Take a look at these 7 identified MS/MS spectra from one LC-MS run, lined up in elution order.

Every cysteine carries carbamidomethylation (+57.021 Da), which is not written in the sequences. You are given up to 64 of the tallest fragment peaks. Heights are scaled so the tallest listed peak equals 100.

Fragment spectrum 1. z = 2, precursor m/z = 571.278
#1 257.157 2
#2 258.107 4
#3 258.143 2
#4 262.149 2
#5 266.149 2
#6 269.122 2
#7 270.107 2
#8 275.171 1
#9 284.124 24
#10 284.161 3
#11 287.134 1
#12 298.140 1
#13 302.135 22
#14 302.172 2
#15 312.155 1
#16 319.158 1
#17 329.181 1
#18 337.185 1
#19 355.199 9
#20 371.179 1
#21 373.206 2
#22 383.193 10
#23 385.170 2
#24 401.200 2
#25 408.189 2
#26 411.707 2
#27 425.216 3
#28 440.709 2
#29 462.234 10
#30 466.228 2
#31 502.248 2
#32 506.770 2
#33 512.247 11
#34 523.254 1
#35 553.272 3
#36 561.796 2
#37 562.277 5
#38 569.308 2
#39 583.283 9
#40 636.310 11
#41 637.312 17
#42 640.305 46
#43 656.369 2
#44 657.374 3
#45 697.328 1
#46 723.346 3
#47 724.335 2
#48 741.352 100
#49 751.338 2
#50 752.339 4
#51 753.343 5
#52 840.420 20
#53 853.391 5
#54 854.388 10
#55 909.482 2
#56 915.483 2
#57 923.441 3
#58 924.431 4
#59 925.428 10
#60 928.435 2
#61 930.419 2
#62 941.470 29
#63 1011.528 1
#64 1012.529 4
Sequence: AETVTGASYSR (99%)
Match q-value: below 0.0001
Identified fragments:
#1 257.157 2 none
#2 258.107 4 none
#3 258.143 2 int VTG
#4 262.149 2 y2
#5 266.149 2 none
#6 269.122 2 none
#7 270.107 2 none
#8 275.171 1 none
#9 284.124 24 b3-H2O
#10 284.161 3 int TVT-H2O
#11 287.134 1 none
#12 298.140 1 none
#13 302.135 22 b3
#14 302.172 2 int TVT
#15 312.155 1 none
#16 319.158 1 none
#17 329.181 1 int VTGA
#18 337.185 1 none
#19 355.199 9 none
#20 371.179 1 y7++
#21 373.206 2 a4
#22 383.193 10 b4-H2O
#23 385.170 2 none
#24 401.200 2 b4
#25 408.189 2 y3-NH3
#26 411.707 2 y8-H2O++
#27 425.216 3 y3
#28 440.709 2 none
#29 462.234 10 y9-H2O++
#30 466.228 2 none
#31 502.248 2 b5
#32 506.770 2 none
#33 512.247 11 y4
#34 523.254 1 none
#35 553.272 3 none
#36 561.796 2 none
#37 562.277 5 parent-H2O++
#38 569.308 2 none
#39 583.283 9 y5
#40 636.310 11 none
#41 637.312 17 none
#42 640.305 46 y6
#43 656.369 2 none
#44 657.374 3 none
#45 697.328 1 none
#46 723.346 3 y7-H2O
#47 724.335 2 none
#48 741.352 100 y7
#49 751.338 2 none
#50 752.339 4 none
#51 753.343 5 none
#52 840.420 20 y8
#53 853.391 5 none
#54 854.388 10 none
#55 909.482 2 none
#56 915.483 2 none
#57 923.441 3 none
#58 924.431 4 none
#59 925.428 10 none
#60 928.435 2 none
#61 930.419 2 none
#62 941.470 29 y9
#63 1011.528 1 none
#64 1012.529 4 none

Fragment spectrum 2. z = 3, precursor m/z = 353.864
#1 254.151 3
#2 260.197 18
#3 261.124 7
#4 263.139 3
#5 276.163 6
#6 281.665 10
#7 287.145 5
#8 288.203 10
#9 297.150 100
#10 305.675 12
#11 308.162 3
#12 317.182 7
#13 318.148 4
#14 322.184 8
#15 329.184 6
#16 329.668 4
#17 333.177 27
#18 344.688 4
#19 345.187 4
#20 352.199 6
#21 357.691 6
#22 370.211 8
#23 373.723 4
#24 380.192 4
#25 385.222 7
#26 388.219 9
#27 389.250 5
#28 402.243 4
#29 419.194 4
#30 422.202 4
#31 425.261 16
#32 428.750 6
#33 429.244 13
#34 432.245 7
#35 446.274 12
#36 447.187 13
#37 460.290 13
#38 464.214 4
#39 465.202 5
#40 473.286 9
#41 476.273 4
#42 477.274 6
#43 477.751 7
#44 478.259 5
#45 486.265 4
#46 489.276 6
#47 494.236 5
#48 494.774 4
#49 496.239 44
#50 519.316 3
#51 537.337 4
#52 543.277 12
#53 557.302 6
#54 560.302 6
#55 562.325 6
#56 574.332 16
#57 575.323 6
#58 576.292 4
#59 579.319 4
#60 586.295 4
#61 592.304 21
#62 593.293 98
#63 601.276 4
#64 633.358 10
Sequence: ANQLAHHLR (90%)
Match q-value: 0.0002
Identified fragments:
#1 254.151 3 none
#2 260.197 18 none
#3 261.124 7 none
#4 263.139 3 none
#5 276.163 6 none
#6 281.665 10 y4++
#7 287.145 5 none
#8 288.203 10 y2
#9 297.150 100 none
#10 305.675 12 none
#11 308.162 3 none
#12 317.182 7 y5++
#13 318.148 4 none
#14 322.184 8 none
#15 329.184 6 none
#16 329.668 4 none
#17 333.177 27 none
#18 344.688 4 none
#19 345.187 4 none
#20 352.199 6 none
#21 357.691 6 none
#22 370.211 8 none
#23 373.723 4 y6++
#24 380.192 4 none
#25 385.222 7 none
#26 388.219 9 none
#27 389.250 5 none
#28 402.243 4 none
#29 419.194 4 none
#30 422.202 4 none
#31 425.261 16 y3
#32 428.750 6 none
#33 429.244 13 y7-NH3++
#34 432.245 7 none
#35 446.274 12 none
#36 447.187 13 none
#37 460.290 13 none
#38 464.214 4 none
#39 465.202 5 none
#40 473.286 9 none
#41 476.273 4 none
#42 477.274 6 none
#43 477.751 7 none
#44 478.259 5 none
#45 486.265 4 y8-NH3++
#46 489.276 6 none
#47 494.236 5 none
#48 494.774 4 y8++
#49 496.239 44 none
#50 519.316 3 none
#51 537.337 4 none
#52 543.277 12 none
#53 557.302 6 none
#54 560.302 6 none
#55 562.325 6 y4
#56 574.332 16 none
#57 575.323 6 none
#58 576.292 4 none
#59 579.319 4 none
#60 586.295 4 none
#61 592.304 21 none
#62 593.293 98 none
#63 601.276 4 none
#64 633.358 10 y5

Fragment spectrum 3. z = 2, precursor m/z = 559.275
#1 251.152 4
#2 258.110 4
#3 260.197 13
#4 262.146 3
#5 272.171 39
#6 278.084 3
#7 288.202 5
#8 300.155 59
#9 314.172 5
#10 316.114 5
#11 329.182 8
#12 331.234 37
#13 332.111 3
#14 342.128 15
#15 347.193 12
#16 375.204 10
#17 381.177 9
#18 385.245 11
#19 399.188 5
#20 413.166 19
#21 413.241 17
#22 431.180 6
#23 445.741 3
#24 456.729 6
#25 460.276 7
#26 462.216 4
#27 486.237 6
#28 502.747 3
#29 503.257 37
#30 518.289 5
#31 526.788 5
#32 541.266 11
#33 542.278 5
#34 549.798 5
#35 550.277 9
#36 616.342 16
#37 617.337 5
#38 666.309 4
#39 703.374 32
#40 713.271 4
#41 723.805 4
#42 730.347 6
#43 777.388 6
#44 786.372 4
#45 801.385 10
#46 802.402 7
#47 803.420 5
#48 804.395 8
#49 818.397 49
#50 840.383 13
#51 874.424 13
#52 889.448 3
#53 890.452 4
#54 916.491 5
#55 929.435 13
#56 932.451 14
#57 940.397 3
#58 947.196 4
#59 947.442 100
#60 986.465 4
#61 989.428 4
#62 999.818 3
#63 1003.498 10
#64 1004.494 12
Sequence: AVEDSIQEAR (99%)
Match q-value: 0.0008
Identified fragments:
#1 251.152 4 none
#2 258.110 4 int QE
#3 260.197 13 none
#4 262.146 3 none
#5 272.171 39 none
#6 278.084 3 none
#7 288.202 5 none
#8 300.155 59 b3
#9 314.172 5 none
#10 316.114 5 none
#11 329.182 8 int SIQ
#12 331.234 37 none
#13 332.111 3 int EDS
#14 342.128 15 none
#15 347.193 12 none
#16 375.204 10 none
#17 381.177 9 none
#18 385.245 11 none
#19 399.188 5 none
#20 413.166 19 none
#21 413.241 17 none
#22 431.180 6 int VEDS
#23 445.741 3 none
#24 456.729 6 none
#25 460.276 7 none
#26 462.216 4 none
#27 486.237 6 none
#28 502.747 3 none
#29 503.257 37 y4
#30 518.289 5 none
#31 526.788 5 none
#32 541.266 11 none
#33 542.278 5 none
#34 549.798 5 none
#35 550.277 9 parent-H2O++
#36 616.342 16 y5
#37 617.337 5 none
#38 666.309 4 none
#39 703.374 32 y6
#40 713.271 4 none
#41 723.805 4 none
#42 730.347 6 none
#43 777.388 6 none
#44 786.372 4 none
#45 801.385 10 none
#46 802.402 7 none
#47 803.420 5 none
#48 804.395 8 none
#49 818.397 49 y7
#50 840.383 13 none
#51 874.424 13 none
#52 889.448 3 none
#53 890.452 4 none
#54 916.491 5 none
#55 929.435 13 y8-H2O
#56 932.451 14 none
#57 940.397 3 none
#58 947.196 4 none
#59 947.442 100 y8
#60 986.465 4 none
#61 989.428 4 none
#62 999.818 3 none
#63 1003.498 10 none
#64 1004.494 12 none

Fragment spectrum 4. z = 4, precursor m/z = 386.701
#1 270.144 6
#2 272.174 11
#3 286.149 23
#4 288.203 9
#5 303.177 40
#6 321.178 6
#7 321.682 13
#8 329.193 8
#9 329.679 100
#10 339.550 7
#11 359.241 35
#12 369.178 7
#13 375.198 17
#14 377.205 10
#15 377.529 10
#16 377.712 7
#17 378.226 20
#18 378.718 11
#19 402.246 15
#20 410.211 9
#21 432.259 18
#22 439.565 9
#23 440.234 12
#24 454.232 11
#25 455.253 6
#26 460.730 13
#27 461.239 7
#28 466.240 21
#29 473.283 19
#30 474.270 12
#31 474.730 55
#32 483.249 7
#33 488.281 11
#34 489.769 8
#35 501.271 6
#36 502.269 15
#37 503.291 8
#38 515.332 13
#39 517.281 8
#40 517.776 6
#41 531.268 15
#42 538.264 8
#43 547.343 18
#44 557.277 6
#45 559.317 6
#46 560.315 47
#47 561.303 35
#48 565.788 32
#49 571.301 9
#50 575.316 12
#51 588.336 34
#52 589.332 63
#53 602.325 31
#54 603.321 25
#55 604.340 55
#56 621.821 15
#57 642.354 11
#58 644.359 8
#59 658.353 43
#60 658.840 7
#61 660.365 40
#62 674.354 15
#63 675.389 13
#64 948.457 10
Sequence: VAMTHRPGGVYEAR (90%)
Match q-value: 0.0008
Identified fragments:
#1 270.144 6 none
#2 272.174 11 none
#3 286.149 23 none
#4 288.203 9 none
#5 303.177 40 none
#6 321.178 6 none
#7 321.682 13 none
#8 329.193 8 none
#9 329.679 100 none
#10 339.550 7 none
#11 359.241 35 none
#12 369.178 7 none
#13 375.198 17 y3
#14 377.205 10 none
#15 377.529 10 none
#16 377.712 7 none
#17 378.226 20 none
#18 378.718 11 none
#19 402.246 15 none
#20 410.211 9 none
#21 432.259 18 none
#22 439.565 9 none
#23 440.234 12 none
#24 454.232 11 b9++
#25 455.253 6 none
#26 460.730 13 none
#27 461.239 7 none
#28 466.240 21 none
#29 473.283 19 none
#30 474.270 12 none
#31 474.730 55 none
#32 483.249 7 none
#33 488.281 11 none
#34 489.769 8 none
#35 501.271 6 none
#36 502.269 15 none
#37 503.291 8 none
#38 515.332 13 none
#39 517.281 8 none
#40 517.776 6 none
#41 531.268 15 none
#42 538.264 8 y4
#43 547.343 18 none
#44 557.277 6 none
#45 559.317 6 none
#46 560.315 47 none
#47 561.303 35 none
#48 565.788 32 none
#49 571.301 9 y10++
#50 575.316 12 none
#51 588.336 34 none
#52 589.332 63 none
#53 602.325 31 none
#54 603.321 25 none
#55 604.340 55 none
#56 621.821 15 y11++
#57 642.354 11 none
#58 644.359 8 none
#59 658.353 43 none
#60 658.840 7 none
#61 660.365 40 none
#62 674.354 15 none
#63 675.389 13 none
#64 948.457 10 none

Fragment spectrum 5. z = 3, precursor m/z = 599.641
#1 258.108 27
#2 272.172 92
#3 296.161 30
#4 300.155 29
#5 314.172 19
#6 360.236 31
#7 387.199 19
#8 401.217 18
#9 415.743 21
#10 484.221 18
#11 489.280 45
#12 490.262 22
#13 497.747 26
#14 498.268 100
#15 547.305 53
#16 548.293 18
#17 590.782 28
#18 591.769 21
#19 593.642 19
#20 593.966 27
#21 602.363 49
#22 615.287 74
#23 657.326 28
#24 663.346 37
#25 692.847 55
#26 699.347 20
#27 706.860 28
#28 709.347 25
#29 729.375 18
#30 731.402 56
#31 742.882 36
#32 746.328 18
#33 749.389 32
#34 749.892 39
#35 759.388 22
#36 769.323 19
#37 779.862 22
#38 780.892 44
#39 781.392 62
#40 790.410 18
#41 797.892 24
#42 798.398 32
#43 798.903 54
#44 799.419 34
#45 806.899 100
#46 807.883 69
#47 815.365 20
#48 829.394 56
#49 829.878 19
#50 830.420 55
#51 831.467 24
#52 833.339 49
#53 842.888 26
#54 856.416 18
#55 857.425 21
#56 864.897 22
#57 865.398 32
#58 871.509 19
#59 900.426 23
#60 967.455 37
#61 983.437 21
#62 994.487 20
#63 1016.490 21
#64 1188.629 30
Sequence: AIEASHGATEVEIEGKR (99%)
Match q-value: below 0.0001
Identified fragments:
#1 258.108 27 none
#2 272.172 92 none
#3 296.161 30 b3-H2O
#4 300.155 29 int IEG
#5 314.172 19 b3
#6 360.236 31 y3
#7 387.199 19 none
#8 401.217 18 none
#9 415.743 21 y7++
#10 484.221 18 b10++
#11 489.280 45 y4
#12 490.262 22 none
#13 497.747 26 none
#14 498.268 100 none
#15 547.305 53 none
#16 548.293 18 none
#17 590.782 28 none
#18 591.769 21 none
#19 593.642 19 parent-H2O+++
#20 593.966 27 parent-NH3+++
#21 602.363 49 y5
#22 615.287 74 none
#23 657.326 28 none
#24 663.346 37 y12++
#25 692.847 55 none
#26 699.347 20 none
#27 706.860 28 y13++
#28 709.347 25 none
#29 729.375 18 none
#30 731.402 56 y6
#31 742.882 36 none
#32 746.328 18 none
#33 749.389 32 none
#34 749.892 39 none
#35 759.388 22 none
#36 769.323 19 none
#37 779.862 22 none
#38 780.892 44 none
#39 781.392 62 none
#40 790.410 18 none
#41 797.892 24 y15-H2O++
#42 798.398 32 y15-NH3++
#43 798.903 54 y15-NH3++ iso1
#44 799.419 34 none
#45 806.899 100 y15++
#46 807.883 69 none
#47 815.365 20 none
#48 829.394 56 none
#49 829.878 19 none
#50 830.420 55 none
#51 831.467 24 none
#52 833.339 49 none
#53 842.888 26 none
#54 856.416 18 none
#55 857.425 21 none
#56 864.897 22 none
#57 865.398 32 none
#58 871.509 19 none
#59 900.426 23 none
#60 967.455 37 b10
#61 983.437 21 none
#62 994.487 20 none
#63 1016.490 21 none
#64 1188.629 30 y11

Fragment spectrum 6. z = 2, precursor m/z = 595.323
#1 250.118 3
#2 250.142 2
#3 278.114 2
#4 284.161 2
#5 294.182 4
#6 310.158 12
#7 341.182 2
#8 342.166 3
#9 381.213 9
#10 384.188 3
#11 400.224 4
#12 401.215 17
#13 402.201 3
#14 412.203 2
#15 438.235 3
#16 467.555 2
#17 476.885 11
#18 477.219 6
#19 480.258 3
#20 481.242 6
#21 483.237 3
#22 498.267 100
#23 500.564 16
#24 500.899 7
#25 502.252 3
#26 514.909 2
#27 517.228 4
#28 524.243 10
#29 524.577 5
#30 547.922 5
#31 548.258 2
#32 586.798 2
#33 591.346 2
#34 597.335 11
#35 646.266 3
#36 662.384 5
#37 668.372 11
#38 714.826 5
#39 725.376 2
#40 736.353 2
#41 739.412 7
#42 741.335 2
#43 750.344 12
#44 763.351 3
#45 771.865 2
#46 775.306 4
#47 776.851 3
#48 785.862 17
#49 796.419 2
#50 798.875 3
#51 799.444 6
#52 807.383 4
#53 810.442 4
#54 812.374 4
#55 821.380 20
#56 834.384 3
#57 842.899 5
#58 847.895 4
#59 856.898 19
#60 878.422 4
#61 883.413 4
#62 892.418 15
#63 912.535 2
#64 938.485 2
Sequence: NYLHATTLTR (90%)
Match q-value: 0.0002
Identified fragments:
#1 250.118 3 a2
#2 250.142 2 none
#3 278.114 2 b2
#4 284.161 2 none
#5 294.182 4 none
#6 310.158 12 none
#7 341.182 2 none
#8 342.166 3 b6-NH3++
#9 381.213 9 none
#10 384.188 3 none
#11 400.224 4 y7++
#12 401.215 17 none
#13 402.201 3 none
#14 412.203 2 none
#15 438.235 3 none
#16 467.555 2 none
#17 476.885 11 none
#18 477.219 6 none
#19 480.258 3 none
#20 481.242 6 none
#21 483.237 3 none
#22 498.267 100 none
#23 500.564 16 none
#24 500.899 7 none
#25 502.252 3 none
#26 514.909 2 none
#27 517.228 4 none
#28 524.243 10 none
#29 524.577 5 none
#30 547.922 5 none
#31 548.258 2 none
#32 586.798 2 none
#33 591.346 2 y5
#34 597.335 11 none
#35 646.266 3 none
#36 662.384 5 y6
#37 668.372 11 none
#38 714.826 5 none
#39 725.376 2 none
#40 736.353 2 none
#41 739.412 7 none
#42 741.335 2 none
#43 750.344 12 none
#44 763.351 3 none
#45 771.865 2 none
#46 775.306 4 none
#47 776.851 3 none
#48 785.862 17 none
#49 796.419 2 none
#50 798.875 3 none
#51 799.444 6 y7
#52 807.383 4 none
#53 810.442 4 none
#54 812.374 4 none
#55 821.380 20 none
#56 834.384 3 none
#57 842.899 5 none
#58 847.895 4 none
#59 856.898 19 none
#60 878.422 4 none
#61 883.413 4 none
#62 892.418 15 none
#63 912.535 2 y8
#64 938.485 2 none

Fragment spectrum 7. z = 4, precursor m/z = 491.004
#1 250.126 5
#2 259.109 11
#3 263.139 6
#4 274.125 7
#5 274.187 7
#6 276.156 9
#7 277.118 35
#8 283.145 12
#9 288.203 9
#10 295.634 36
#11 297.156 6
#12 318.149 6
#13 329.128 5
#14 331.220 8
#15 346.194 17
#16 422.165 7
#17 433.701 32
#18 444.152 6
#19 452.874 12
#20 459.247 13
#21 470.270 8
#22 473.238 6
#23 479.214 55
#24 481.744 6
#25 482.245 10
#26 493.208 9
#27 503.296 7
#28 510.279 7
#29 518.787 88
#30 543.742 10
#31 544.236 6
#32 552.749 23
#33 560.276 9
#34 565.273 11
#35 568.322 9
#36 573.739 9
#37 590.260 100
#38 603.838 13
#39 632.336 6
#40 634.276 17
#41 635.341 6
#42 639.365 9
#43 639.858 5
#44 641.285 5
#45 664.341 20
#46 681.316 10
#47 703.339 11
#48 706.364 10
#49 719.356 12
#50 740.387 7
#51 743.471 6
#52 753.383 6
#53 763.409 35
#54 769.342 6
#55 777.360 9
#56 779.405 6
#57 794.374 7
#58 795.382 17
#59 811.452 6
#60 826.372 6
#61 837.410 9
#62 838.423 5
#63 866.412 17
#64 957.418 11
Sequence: NAPAQSDAAVPALTHADRR (90%)
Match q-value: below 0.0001
Identified fragments:
#1 250.126 5 none
#2 259.109 11 none
#3 263.139 6 none
#4 274.125 7 none
#5 274.187 7 none
#6 276.156 9 none
#7 277.118 35 none
#8 283.145 12 b3
#9 288.203 9 none
#10 295.634 36 none
#11 297.156 6 int PAQ
#12 318.149 6 none
#13 329.128 5 none
#14 331.220 8 y2
#15 346.194 17 y9+++
#16 422.165 7 none
#17 433.701 32 none
#18 444.152 6 none
#19 452.874 12 none
#20 459.247 13 none
#21 470.270 8 none
#22 473.238 6 none
#23 479.214 55 none
#24 481.744 6 none
#25 482.245 10 b5
#26 493.208 9 none
#27 503.296 7 none
#28 510.279 7 y9-NH3++
#29 518.787 88 y9++
#30 543.742 10 none
#31 544.236 6 none
#32 552.749 23 none
#33 560.276 9 none
#34 565.273 11 none
#35 568.322 9 y10++
#36 573.739 9 none
#37 590.260 100 none
#38 603.838 13 y11++
#39 632.336 6 none
#40 634.276 17 none
#41 635.341 6 none
#42 639.365 9 y12++
#43 639.858 5 none
#44 641.285 5 none
#45 664.341 20 none
#46 681.316 10 none
#47 703.339 11 none
#48 706.364 10 none
#49 719.356 12 none
#50 740.387 7 y14++
#51 743.471 6 none
#52 753.383 6 none
#53 763.409 35 none
#54 769.342 6 none
#55 777.360 9 none
#56 779.405 6 none
#57 794.374 7 none
#58 795.382 17 none
#59 811.452 6 none
#60 826.372 6 b9
#61 837.410 9 none
#62 838.423 5 none
#63 866.412 17 none
#64 957.418 11 none

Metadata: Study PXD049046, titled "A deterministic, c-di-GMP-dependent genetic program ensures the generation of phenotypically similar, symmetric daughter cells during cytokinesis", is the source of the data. The sample material stems from Myxococcus xanthus. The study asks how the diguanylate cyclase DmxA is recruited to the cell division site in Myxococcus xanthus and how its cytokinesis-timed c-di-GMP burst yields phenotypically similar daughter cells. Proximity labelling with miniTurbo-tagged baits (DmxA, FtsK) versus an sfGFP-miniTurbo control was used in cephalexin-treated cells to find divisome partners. The sample: material: cells; treatment: biotin 100 µM and cephalexin 35 µg/ml; time: 4 h; medium: 1% CTT liquid medium; extract: streptavidin enrichment of biotinylated proteins, on-bead tryptic digest. Proteolysis: trypsin. Run on Orbitrap Exploris 480, fragmented with HCD.